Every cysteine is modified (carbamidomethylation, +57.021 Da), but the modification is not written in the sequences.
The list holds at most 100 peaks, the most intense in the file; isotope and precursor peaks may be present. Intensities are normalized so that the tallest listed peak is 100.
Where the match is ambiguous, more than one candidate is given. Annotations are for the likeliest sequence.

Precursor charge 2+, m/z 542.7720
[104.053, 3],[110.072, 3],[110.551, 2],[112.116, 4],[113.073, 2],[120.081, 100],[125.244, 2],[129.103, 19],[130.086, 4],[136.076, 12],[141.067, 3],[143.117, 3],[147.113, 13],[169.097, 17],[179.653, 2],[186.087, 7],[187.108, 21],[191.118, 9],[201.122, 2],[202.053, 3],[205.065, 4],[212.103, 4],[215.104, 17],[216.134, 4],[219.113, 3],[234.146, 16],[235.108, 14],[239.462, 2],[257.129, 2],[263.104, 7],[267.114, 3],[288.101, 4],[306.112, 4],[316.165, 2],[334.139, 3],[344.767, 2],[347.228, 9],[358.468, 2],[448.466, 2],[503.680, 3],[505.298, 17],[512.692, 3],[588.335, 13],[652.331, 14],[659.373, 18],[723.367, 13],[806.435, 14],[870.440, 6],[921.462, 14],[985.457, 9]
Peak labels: y1 (147.113) | y2 (234.146) | y3 (347.228) | y5 (505.298) | y6 (652.331) | y7 (723.367) | y8 (870.440) | y9 (985.457) | b2 (215.104) | y1-18 (129.103) | y1-17 (130.086) | y2-18 (216.134) | y6-64 (588.335) | y7-64 (659.373) | y8-64 (806.435) | y9-64 (921.462) | a2 (187.108) | FA-28 internal (191.118) | LS internal (201.122) | M(ox)G internal (205.065) | FA internal (219.113) | DF-28 internal (235.108) | DF internal (263.104) | M(ox)GT-18 internal (288.101) | M(ox)GT internal (306.112) | DFA internal (334.139) | immonium M (104.053) | immonium F (120.081)
Plausible peptides:
#1 VDFAM(ox)GTLSK [firm]
Modified residues: oxidation on M5 | Molecular formula: C47H77N11O16S | Monoisotopic mass: 1083.5270 Da | Precursor mass error: +2.2 ppm | Precursor neutral mass: 1083.529 Da

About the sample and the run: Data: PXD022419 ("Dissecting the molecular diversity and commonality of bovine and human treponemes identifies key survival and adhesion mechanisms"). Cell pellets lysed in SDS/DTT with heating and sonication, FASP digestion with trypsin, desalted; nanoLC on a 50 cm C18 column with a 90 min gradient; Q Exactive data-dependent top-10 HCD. Sample conditions: organism: Treponema pedis; material: cell pellet. Digestion: trypsin. The instrument used was Q Exactive.